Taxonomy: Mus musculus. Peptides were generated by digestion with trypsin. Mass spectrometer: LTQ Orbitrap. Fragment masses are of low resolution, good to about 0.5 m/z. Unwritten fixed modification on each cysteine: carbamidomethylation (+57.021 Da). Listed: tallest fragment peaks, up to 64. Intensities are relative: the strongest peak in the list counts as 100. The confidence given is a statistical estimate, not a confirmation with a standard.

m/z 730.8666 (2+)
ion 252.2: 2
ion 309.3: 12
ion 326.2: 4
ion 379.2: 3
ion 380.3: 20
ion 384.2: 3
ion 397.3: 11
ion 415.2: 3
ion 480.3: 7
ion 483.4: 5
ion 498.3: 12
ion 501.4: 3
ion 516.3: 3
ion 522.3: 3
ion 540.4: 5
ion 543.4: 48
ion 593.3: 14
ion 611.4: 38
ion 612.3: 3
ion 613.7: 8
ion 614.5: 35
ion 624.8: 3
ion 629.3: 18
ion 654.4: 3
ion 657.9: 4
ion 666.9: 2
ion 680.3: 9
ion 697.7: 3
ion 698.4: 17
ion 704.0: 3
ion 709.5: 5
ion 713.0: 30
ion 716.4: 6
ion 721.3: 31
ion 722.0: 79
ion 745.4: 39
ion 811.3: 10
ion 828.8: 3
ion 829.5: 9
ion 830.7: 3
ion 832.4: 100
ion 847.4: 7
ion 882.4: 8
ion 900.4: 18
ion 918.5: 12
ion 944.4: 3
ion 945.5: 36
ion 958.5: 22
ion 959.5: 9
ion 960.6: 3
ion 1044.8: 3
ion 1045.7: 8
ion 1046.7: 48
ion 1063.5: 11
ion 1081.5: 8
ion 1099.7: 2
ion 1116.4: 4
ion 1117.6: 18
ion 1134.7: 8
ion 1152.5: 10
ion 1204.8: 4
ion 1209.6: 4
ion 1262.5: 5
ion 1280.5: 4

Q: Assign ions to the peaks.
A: y(2) at 252.2, y(3) at 309.3, b(5)-H2O at 326.2, y(4) at 380.3, b(6)-H2O at 397.3, b(6) at 415.2, b(7)-H2O at 498.3, b(7) at 516.3, y(5) at 543.4, b(8)-H2O at 611.4, b(8)-H2O isotope at 612.3, y(6) at 614.5, b(8) at 629.3, y(14)-H2O 2+ at 657.9, y(14) 2+ at 666.9, b(9)-H2O at 698.4, b(9) at 716.4, p-H2O 2+ at 722.0, y(7) at 745.4, b(10)-H2O at 829.5, b(10)-H2O isotope at 830.7, y(8) at 832.4, b(10) at 847.4, b(11)-H2O at 900.4, b(11) at 918.5, y(9) at 945.5, y(10) at 1046.7, b(12)-H2O at 1063.5, b(12) at 1081.5, y(11)-H2O at 1099.7, y(11) at 1117.6, b(13)-H2O at 1134.7, b(13) at 1152.5, y(12) at 1204.8, b(14) at 1209.6

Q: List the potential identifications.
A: AGAGSATLSMAYAGAR(+6) (0.99)

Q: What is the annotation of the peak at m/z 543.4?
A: Peak at m/z 543.4, assigned y(5): the last 5 residues (YAGAR), charge 1+.

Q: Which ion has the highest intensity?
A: The peak at m/z 832.4 is y(8): the last 8 residues (SMAYAGAR), charge 1+.